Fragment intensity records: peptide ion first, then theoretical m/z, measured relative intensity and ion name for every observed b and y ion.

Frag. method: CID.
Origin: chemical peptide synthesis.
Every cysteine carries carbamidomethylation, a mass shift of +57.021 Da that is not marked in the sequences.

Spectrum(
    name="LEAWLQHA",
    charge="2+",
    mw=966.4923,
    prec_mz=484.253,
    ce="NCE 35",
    mz=np.array([227.1139,243.1339,314.1711,327.6715,355.1725,363.1901,439.7296,468.2565,500.2504,613.3344,654.3358,725.3729,741.3930,854.4155,878.4519]),
    intensity=np.array([58,391,133,14,99,35,117,304,88,76,224,999,45,42,6]),
    label=["y2","b2","b3","y5++","y3","y6++","b7++","y4","b4","b5","y5","y6","b6","y7","b7"]
)

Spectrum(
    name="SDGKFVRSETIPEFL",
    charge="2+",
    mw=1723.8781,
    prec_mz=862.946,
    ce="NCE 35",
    mz=np.array([260.0877,279.1703,388.1827,408.2129,439.2299,503.7513,505.2657,535.2511,546.2902,554.2751,610.8171,618.3497,634.3195,659.3435,669.3586,719.3974,723.8648,733.4061,761.9169,790.4206,797.3990,819.4303,848.4400,877.4526,935.4720,1006.4952,1091.5731,1107.5430,1190.6416,1220.6270,1317.6797,1337.7100,1446.7223,1465.8049,1522.8264,1593.7908]),
    intensity=np.array([1,31,2,4,2,3,434,9,5,5,20,38,17,18,11,4,105,12,128,20,229,12,9,3,3,31,31,24,20,999,2,31,13,2,1,1]),
    label=["b3","y2","b4","y3","b8++","b9++","y4","b5","y9++","b10++","b11++","y5","b6","b12++","y11++","y6","b13++","y12++","y13++","b7","b14++","y14++","y7","b8","y8","b9","y9","b10","y10","b11","b12","y11","b13","y12","y13","b14"]
)

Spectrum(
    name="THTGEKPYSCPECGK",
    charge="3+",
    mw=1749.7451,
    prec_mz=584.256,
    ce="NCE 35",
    mz=np.array([199.0951,204.1343,239.1139,247.1074,295.6338,327.6639,340.1616,364.1649,375.6491,376.1903,397.1830,419.1651,457.7220,493.2075,500.6968,501.2380,526.2256,549.2231,581.2533,590.2603,613.2706,629.7797,654.3206,677.7919,694.3010,706.3027,750.2909,751.3734,756.8265,774.3163,802.8270,825.3560,837.3229,914.4366,1000.3863,1001.4687,1097.4391,1161.4994,1225.5341,1258.5521,1387.5947,1411.5980]),
    intensity=np.array([3,18,425,1,16,1,57,89,18,18,4,7,21,16,12,11,31,172,1,168,74,3,33,23,46,555,62,20,999,19,79,6,115,9,21,15,165,4,6,1,1,2]),
    label=["b4++","y2","b2","y4++","y5++","b6++","b3","y3","y6++","b7++","b4","y7++","b8++","y4","y8++","b9++","b5","y9++","b10++","y5","y10++","b11++","b6","y11++","b12++","y12++","y6","b7","y13++","b13++","b14++","y14++","y7","b8","y8","b9","y9","b10","y10","b11","b12","y12"]
)

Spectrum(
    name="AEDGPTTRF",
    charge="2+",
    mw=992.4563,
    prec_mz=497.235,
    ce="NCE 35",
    mz=np.array([166.0863,201.0870,311.1714,316.1139,322.1874,339.6821,373.1354,397.1956,414.6960,423.2350,461.7169,470.1881,524.2827,571.2358,621.3355,672.2835,678.3569,793.3839,828.3846,922.4265]),
    intensity=np.array([70,384,49,224,108,8,159,171,299,167,88,51,35,32,408,30,410,999,126,2]),
    label=["y1","b2","y5++","b3","y2","y6++","b4","y7++","b8++","y3","y8++","b5","y4","b6","y5","b7","y6","y7","b8","y8"]
)

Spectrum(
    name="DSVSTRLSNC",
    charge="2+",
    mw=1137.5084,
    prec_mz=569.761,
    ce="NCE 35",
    mz=np.array([179.0485,203.0663,293.0914,302.1347,325.1580,375.6818,380.1234,380.2034,389.1667,419.1978,423.7194,468.7320,480.7409,490.2144,493.2075,512.2480,646.3155,649.3086,750.3563,759.3995,837.3883,846.4316,936.4567,960.4745,1023.4888]),
    intensity=np.array([231,28,301,106,6,7,270,270,109,33,18,467,67,263,305,108,415,214,269,581,999,715,93,566,3]),
    label=["y1","b2","y2","b3","y5++","y6++","y3","b7++","b4","y7++","b8++","y8++","b9++","b5","y4","y9++","b6","y5","y6","b7","y7","b8","y8","b9","y9"]
)

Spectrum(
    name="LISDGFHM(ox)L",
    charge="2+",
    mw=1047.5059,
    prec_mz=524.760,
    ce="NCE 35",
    mz=np.array([227.1754,279.1373,282.1360,314.2074,368.1602,411.6762,416.1962,429.2344,468.2182,486.2558,563.2646,620.2861,633.3243,735.3130,770.3832,822.3451,917.4186,935.4291]),
    intensity=np.array([242,10,5,41,7,100,29,27,71,18,21,36,10,82,9,999,16,14]),
    label=["b2","y2","y4++","b3","y6++","y7++","y3","b4","y8++","b5","y4","y5","b6","y6","b7","y7","b8","y8"]
)

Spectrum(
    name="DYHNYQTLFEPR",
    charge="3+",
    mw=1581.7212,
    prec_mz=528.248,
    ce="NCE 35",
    mz=np.array([175.1190,201.1108,272.1717,274.6450,279.0975,331.1870,347.1350,381.7109,401.2143,411.1643,416.1565,445.7402,461.6881,518.2302,527.2719,530.1994,548.2827,584.2933,591.7643,656.2856,661.3668,693.2627,704.8120,762.4145,821.3213,890.4730,922.3690,1035.4530]),
    intensity=np.array([6,1,175,50,4,67,4,45,121,104,8,13,138,473,1,2,999,13,125,51,121,14,2,106,53,1,79,25]),
    label=["y1","y3++","y2","y4++","b2","y5++","b5++","y6++","y3","b6++","b3","y7++","b7++","b8++","y8++","b4","y4","y9++","b9++","b10++","y5","b5","b11++","y6","b6","y7","b7","b8"]
)

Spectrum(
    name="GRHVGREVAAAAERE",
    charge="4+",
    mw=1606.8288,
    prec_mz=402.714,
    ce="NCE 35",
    mz=np.array([148.0604,176.0980,214.1299,217.1057,225.6322,252.6243,254.1430,264.8123,288.1428,297.8351,304.1616,321.5141,323.6614,332.1935,345.1932,351.1888,368.8722,386.8669,392.5513,396.7148,419.8897,433.2041,435.5655,446.2490,481.7676,487.5992,504.2412,507.2786,517.2861,517.6097,552.8047,575.2784,579.7968,588.3232,629.3309,646.3155,717.3526,792.4224,816.4210,891.4908,945.4636]),
    intensity=np.array([9,1,4,5,2,157,1,11,167,23,55,184,57,1,397,19,383,7,67,10,7,357,13,29,354,53,550,1,999,999,597,167,20,61,7,33,1,1,1,1,1]),
    label=["y1","b3++","b2","y3++","b4++","y4++","b5++","b7+++","y5++","b8+++","y2","b9+++","y6++","b6++","b10+++","b3","b11+++","y11+++","b12+++","b7++","y12+++","y3","b13+++","b8++","b9++","b14+++","y4","b5","b10++","y14+++","b11++","y5","y11++","b12++","y12++","y6","y7","b7","y8","b8","y9"]
)

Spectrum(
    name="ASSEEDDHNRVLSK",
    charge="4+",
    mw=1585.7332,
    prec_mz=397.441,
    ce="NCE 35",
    mz=np.array([147.1128,159.0764,174.1181,201.4710,234.1448,239.4853,246.1084,285.1716,323.5139,347.2289,361.8562,375.1510,381.1550,404.8704,414.1778,427.2538,436.1569,446.2973,447.8846,476.8953,480.8832,484.7672,493.1783,504.1936,505.9060,542.2807,571.2289,602.3984,606.8020,619.2206,671.3233,677.3051,714.8393,720.8211,734.2475,758.3553,1083.5542]),
    intensity=np.array([3,50,1,1,1,1,1,16,61,3,9,7,6,19,1,7,2,2,28,999,36,7,1,2,283,10,1,1,61,5,18,1,1,1,1,1,1]),
    label=["y1","b2","y3++","y5+++","y2","y6+++","b3","y7+++","y8+++","y3","y9+++","b4","b10+++","y10+++","b11+++","y7++","b8++","y4","y11+++","y12+++","b13+++","y8++","b9++","b5","y13+++","y9++","b10++","y5","y10++","b6","y11++","b12++","y12++","b13++","b7","y13++","y9"]
)

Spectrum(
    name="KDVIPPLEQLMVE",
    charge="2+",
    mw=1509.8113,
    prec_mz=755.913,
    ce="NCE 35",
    mz=np.array([244.1292,247.1288,325.6972,343.1976,378.1693,382.2393,456.2816,491.2534,553.3344,567.3319,619.3120,632.8521,650.3872,682.3864,748.3546,763.4713,861.4387,892.5139,958.4914,1020.5724,1055.5442,1133.6565,1168.6282,1264.6970,1267.6967,1363.7654,1382.7236]),
    intensity=np.array([67,27,5,12,11,1,699,6,19,13,25,63,6,158,1,22,2,23,27,17,999,39,10,91,3,6,1]),
    label=["b2","y2","b6++","b3","y3","b7++","b4","y4","b5","b10++","y5","b11++","b6","b12++","y6","b7","y7","b8","y8","b9","y9","b10","y10","b11","y11","b12","y12"]
)